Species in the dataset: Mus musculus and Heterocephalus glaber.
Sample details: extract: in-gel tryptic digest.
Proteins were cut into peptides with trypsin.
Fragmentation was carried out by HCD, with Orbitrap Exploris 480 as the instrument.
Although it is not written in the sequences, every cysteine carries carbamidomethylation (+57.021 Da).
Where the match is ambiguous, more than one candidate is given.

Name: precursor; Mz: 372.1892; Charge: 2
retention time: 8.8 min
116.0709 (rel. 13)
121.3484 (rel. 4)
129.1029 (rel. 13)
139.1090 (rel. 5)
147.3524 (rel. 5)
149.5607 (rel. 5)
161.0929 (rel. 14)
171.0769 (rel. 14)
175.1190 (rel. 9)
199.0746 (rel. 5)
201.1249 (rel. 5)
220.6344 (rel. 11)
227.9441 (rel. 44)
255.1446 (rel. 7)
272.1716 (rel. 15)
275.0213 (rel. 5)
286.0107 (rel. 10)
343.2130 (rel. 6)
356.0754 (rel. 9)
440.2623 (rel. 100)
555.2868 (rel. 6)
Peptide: STDPAPR
Chance of being right: 99%
Other contenders: none in contention
Monoisotopic mass: 742.3610 Da; Explained intensity: 60%; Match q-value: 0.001
Peak identities: 440.2623 (y4) | 272.1716 (y2) | 171.0769 (b2-18) | 161.0929 (a2) | 220.6344 (y4^2+) | 175.1190 (y1) | 255.1446 (y2-17) | 343.2130 (y3) | 555.2868 (y5)